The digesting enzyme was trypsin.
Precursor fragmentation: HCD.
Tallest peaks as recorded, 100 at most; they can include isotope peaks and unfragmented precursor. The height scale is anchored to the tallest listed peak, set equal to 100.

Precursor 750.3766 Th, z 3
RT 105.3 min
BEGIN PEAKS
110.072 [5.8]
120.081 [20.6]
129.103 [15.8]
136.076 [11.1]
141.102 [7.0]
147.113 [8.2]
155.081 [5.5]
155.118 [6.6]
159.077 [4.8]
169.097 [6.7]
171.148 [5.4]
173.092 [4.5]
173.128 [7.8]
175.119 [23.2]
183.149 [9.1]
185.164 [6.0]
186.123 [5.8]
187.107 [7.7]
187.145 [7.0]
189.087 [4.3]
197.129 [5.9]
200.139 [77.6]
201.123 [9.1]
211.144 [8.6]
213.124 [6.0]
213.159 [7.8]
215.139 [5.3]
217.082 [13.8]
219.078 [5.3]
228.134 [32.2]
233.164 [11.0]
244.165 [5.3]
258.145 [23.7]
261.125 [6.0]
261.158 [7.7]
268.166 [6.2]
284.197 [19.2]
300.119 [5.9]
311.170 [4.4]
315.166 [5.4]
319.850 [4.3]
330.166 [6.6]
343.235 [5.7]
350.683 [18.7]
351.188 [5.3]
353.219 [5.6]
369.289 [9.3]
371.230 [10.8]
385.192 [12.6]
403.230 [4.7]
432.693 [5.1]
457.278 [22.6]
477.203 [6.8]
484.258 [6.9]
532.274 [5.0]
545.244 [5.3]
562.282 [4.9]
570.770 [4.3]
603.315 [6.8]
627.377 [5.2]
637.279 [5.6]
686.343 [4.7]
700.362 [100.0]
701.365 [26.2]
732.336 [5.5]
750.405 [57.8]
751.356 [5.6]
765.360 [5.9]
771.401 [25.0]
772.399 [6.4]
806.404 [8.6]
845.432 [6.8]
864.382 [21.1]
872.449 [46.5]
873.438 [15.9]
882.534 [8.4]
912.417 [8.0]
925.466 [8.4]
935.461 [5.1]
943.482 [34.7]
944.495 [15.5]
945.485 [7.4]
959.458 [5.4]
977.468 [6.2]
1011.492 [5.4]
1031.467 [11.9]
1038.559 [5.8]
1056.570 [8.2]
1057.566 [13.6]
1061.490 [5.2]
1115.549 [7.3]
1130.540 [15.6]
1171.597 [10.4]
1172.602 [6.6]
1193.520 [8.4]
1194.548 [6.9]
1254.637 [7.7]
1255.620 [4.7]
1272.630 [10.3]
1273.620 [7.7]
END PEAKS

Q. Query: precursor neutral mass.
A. Neutral mass = 3 × (m/z − 1.00728) = 2248.108 Da.

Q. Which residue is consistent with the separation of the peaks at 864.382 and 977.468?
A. Between the peaks lies a gap of 113.086, matching leucine or isoleucine (L/I), for which the residue mass is 113.084.

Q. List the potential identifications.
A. NISETTAM(ox)ITDIATAPAEIDR
Certainty: probable

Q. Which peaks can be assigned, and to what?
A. 141.10 is internal AP-CO | 155.08 is internal TA-H2O | 169.10 is internal AP | 173.09 is internal TA | 173.13 is internal IS-CO | 175.12 is y1 | 187.15 is internal IT-CO | 189.09 is internal SE-CO | 197.13 is internal IT-H2O | 200.14 is a2 | 201.12 is internal IS | 215.14 is internal IT | 217.08 is internal SE | 219.08 is internal AM(ox) | 228.13 is b2 | 261.13 is internal M(ox)I | 315.17 is b3 | 330.17 is internal ISE | 350.68 is y6(2+) | 351.19 is y6(2+) M+1 | 403.23 is y3 | 477.20 is internal M(ox)ITD | 532.27 is y4 | 603.32 is y5 | 700.36 is y6 | 701.37 is y6 M+1 | 771.40 is y7 | 772.40 is y7 M+1 | 864.38 is b8 | 872.45 is y8 | 925.47 is y9-H2O | 943.48 is y9 | 959.46 is b9-H2O | 977.47 is b9 | 1011.49 is y19(2+) | 1038.56 is y10-H2O | 1056.57 is y10 | 1061.49 is b10-NH3 | 1171.60 is y11 | 1172.60 is y11 M+1 | 1254.64 is y12-H2O | 1255.62 is y12-NH3 | 1272.63 is y12

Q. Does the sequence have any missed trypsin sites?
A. No.

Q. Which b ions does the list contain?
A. b2, b3, b8 and b9.